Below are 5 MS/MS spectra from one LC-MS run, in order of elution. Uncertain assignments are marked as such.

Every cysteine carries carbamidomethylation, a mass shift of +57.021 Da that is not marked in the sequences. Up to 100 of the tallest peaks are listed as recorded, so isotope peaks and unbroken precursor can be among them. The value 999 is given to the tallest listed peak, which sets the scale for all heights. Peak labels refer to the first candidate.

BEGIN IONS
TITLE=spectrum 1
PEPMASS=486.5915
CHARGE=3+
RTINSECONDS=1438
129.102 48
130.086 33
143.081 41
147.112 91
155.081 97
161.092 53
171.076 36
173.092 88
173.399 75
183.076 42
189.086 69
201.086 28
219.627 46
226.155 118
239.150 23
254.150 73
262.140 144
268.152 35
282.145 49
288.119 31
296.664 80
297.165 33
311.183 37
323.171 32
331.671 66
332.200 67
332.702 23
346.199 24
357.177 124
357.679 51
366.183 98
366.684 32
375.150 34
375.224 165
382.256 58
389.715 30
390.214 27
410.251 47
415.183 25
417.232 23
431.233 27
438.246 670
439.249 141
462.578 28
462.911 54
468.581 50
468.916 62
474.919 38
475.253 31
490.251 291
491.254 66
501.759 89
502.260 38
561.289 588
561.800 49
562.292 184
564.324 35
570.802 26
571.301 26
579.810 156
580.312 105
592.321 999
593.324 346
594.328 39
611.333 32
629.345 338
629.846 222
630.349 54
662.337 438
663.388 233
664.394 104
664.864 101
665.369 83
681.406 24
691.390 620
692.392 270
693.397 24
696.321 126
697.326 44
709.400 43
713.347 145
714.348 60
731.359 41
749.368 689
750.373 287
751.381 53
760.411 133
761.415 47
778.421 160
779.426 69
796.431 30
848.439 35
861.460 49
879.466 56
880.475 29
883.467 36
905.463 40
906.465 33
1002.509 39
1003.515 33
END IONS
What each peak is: y1 147.11; y2 262.14; y3 375.22; y4 490.25; y5 561.29; y6 662.34; y6(2+) 331.67; y7 749.37; y8 848.44; y9 905.46; y10 1002.51; y10(2+) 501.76; y11(2+) 579.81; y12(2+) 629.35; y13(2+) 664.86; b2 201.09; b7 709.40; b8 796.43; y1-H2O 129.10; y1-NH3 130.09; y7-H2O 731.36; y7-H2O(2+) 366.18; y11-H2O(2+) 570.80; y11-NH3(2+) 571.30; b2-H2O 183.08; b3-H2O 282.15; b4-H2O 438.25; b4-H2O(2+) 219.63; b5-H2O(2+) 268.15; b6-H2O 592.32; b6-H2O(2+) 296.66; b7-H2O 691.39; b7-H2O(2+) 346.20; b8-H2O 778.42; b8-H2O(2+) 389.72; b9-H2O 879.47; a2 173.09; a7 681.41; internal PG 155.08; internal ST-CO 161.09; internal ST-H2O 171.08; internal ST 189.09; internal PGV 254.15; internal TAD 288.12; internal RPG 311.18; internal STAD 375.15; internal VRPG 410.25; internal ADLD 415.18; b6-H2O(2+) iso1 297.17; y7-H2O(2+) iso1 366.68; b8-H2O(2+) iso1 390.21; b4-H2O iso1 439.25; y4 iso1 491.25; y10(2+) iso1 502.26; y5 iso1 562.29; y11(2+) iso1 580.31; b6-H2O iso1 593.32; b6-H2O iso2 594.33; y12(2+) iso1 629.85; y12(2+) iso2 630.35; y13(2+) iso1 665.37; b7-H2O iso1 692.39; b7-H2O iso2 693.40; y7 iso1 750.37; y7 iso2 751.38; b8-H2O iso1 779.43; b9-H2O iso1 880.48; y9 iso1 906.47; y10 iso1 1003.52
Sequence: EAVRPGVSTADLDK [99%]
Theoretical neutral mass: 1456.7522 Da | Bond coverage: 13 of 13 | Measured neutral mass: 1456.753 Da

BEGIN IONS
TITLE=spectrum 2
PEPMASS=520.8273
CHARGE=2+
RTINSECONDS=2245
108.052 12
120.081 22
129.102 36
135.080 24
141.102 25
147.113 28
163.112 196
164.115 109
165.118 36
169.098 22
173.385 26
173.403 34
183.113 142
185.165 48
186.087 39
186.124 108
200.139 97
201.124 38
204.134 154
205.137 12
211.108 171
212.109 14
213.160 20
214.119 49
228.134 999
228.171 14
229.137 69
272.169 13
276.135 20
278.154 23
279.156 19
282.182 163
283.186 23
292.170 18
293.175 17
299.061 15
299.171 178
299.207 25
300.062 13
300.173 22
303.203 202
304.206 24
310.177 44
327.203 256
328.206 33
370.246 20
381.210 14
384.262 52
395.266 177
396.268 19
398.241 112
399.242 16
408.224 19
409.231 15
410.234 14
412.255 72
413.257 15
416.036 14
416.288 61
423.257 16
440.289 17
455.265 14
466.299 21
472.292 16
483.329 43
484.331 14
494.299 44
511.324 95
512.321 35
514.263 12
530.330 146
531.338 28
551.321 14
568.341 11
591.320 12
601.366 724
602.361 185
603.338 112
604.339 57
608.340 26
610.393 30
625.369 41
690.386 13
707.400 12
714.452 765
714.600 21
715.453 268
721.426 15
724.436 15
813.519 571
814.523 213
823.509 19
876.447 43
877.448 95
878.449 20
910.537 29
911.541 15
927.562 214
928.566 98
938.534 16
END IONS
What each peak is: y1 147.11; y2 204.13; y3 303.20; y4 416.29; y5 530.33; y6 601.37; y7 714.45; y8 813.52; y9 927.56; b2 228.13; b3 327.20; b4 440.29; b5 511.32; b6 625.37; y1-H2O 129.10; y2-H2O 186.12; y9-NH3 910.54; b2-NH3 211.11; b3-NH3 310.18; b4-NH3 423.26; b5-NH3 494.30; b6-NH3 608.34; b7-NH3 721.43; a2 200.14; a3 299.21; a5 483.33; internal VL-CO 185.17; internal AN 186.09; internal VL 213.16; internal NV 214.12; internal LAN 299.17; internal NVLA 398.24; internal LANI 412.26; y2 iso1 205.14; b2-NH3 iso1 212.11; b2 iso1 229.14; internal LAN iso1 300.17; y3 iso1 304.21; b3 iso1 328.21; internal NVLA iso1 399.24; internal LANI iso1 413.26; a5 iso1 484.33; y5 iso1 531.34; y7 iso1 715.45; y8 iso1 814.52; y9-NH3 iso1 911.54; y9 iso1 928.57
Sequence: LNVLANIVGK [99%]
Theoretical neutral mass: 1039.6390 Da | Bond coverage: 9 of 9 | Measured neutral mass: 1039.640 Da

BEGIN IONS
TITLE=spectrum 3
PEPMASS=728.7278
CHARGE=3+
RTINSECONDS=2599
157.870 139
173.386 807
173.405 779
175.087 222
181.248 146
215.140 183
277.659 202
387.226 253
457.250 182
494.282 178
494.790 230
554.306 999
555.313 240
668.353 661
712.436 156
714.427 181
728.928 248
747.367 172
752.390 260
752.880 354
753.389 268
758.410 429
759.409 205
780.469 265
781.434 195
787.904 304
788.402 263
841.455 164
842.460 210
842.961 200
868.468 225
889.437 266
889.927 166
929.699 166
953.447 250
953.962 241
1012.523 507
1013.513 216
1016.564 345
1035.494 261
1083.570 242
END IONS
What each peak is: y4 457.25; y5 554.31; y5(2+) 277.66; y6 668.35; y7 781.43; y8 868.47; y10 1012.52; y11 1083.57; b8 841.46; a2 215.14; y5 iso1 555.31
Sequence: ELPTVTTVIFAGSSLNPPQGR [90%]
Theoretical neutral mass: 2183.1586 Da | Bond coverage: 8 of 20 | Measured neutral mass: 2183.162 Da

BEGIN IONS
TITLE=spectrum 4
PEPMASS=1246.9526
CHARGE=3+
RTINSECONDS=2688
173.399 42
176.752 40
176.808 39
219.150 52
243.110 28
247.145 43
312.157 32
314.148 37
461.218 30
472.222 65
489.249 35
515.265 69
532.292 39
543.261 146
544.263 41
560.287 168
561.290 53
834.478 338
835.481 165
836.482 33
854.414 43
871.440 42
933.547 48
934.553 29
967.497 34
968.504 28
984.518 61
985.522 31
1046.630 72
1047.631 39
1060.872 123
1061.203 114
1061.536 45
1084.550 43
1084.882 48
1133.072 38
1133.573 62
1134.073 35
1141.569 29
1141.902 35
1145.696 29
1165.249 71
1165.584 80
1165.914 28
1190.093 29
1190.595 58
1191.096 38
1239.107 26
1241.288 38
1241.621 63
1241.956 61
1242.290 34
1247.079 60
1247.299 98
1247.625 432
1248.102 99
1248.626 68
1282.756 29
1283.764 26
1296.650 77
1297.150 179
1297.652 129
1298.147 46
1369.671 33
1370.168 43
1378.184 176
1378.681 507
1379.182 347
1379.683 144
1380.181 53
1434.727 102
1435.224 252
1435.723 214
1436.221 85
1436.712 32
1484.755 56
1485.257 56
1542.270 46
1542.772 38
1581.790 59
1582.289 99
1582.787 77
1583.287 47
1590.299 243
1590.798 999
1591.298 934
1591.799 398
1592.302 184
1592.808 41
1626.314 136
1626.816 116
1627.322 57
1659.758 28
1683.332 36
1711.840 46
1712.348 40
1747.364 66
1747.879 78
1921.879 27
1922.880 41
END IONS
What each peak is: y7 834.48; y8 933.55; y9 1046.63; y10 1145.70; y11 1282.76; y21(2+) 1133.07; y22(2+) 1190.09; y24(2+) 1296.65; y25(2+) 1378.18; y26(2+) 1434.73; y29(2+) 1590.30; b2 247.15; b5 489.25; b6 560.29; b9 871.44; b10 984.52; y25-NH3(2+) 1369.67; y29-NH3(2+) 1581.79; b5-NH3 472.22; b6-NH3 543.26; b9-NH3 854.41; b10-NH3 967.50; a2 219.15; a6 532.29; prec-NH3(3+) 1241.29; internal AGN 243.11; internal PDV 312.16; internal AGNA 314.15; b6-NH3 iso1 544.26; b6 iso1 561.29; y7 iso1 835.48; y7 iso2 836.48; y8 iso1 934.55; b10-NH3 iso1 968.50; b10 iso1 985.52; y9 iso1 1047.63; y21(2+) iso1 1133.57; y21(2+) iso2 1134.07; y22(2+) iso1 1190.60; y22(2+) iso2 1191.10; prec-NH3(3+) iso1 1241.62; prec-NH3(3+) iso2 1241.96; prec-NH3(3+) iso3 1242.29; y11 iso1 1283.76; y24(2+) iso1 1297.15; y24(2+) iso2 1297.65; y24(2+) iso3 1298.15; y25-NH3(2+) iso1 1370.17; y25(2+) iso1 1378.68; y25(2+) iso2 1379.18; y25(2+) iso3 1379.68; y26(2+) iso1 1435.22; y26(2+) iso2 1435.72; y26(2+) iso3 1436.22; y29-NH3(2+) iso1 1582.29; y29-NH3(2+) iso2 1582.79; y29-NH3(2+) iso3 1583.29
Sequence: FVAGNAPDVIYVNNGGESSTFMADHVLVPLNSYIK [99%]
Theoretical neutral mass: 3737.8399 Da | Bond coverage: 13 of 34 | Measured neutral mass: 3737.836 Da

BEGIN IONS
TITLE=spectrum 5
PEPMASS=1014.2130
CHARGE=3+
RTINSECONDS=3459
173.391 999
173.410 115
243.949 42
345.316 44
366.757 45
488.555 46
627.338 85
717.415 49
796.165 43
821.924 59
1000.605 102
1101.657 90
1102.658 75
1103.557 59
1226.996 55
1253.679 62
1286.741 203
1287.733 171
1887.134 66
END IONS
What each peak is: y7 717.42; y10 1000.61; y11 1101.66; y13 1286.74; b12 1253.68; y11 iso1 1102.66; y13 iso1 1287.73
Sequence: VVTPTQASNIELMAEGIGQTGLLVVEAATK [60%]
Measured neutral mass: 3039.617 Da

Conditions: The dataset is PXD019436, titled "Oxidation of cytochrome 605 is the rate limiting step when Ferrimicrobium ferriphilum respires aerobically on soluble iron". This one is from Ferrimicrobium acidiphilum DSM 19497. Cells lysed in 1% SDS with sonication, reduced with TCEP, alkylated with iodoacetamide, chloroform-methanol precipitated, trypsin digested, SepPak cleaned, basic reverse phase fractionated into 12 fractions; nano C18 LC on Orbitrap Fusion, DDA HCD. Experimental condition: run type: fraction series; strain: DSM 19497; material: cells; fraction: basic reverse phase fraction 03. Protein digestion was performed with trypsin. Instrument = Orbitrap Fusion; fragmentation = HCD.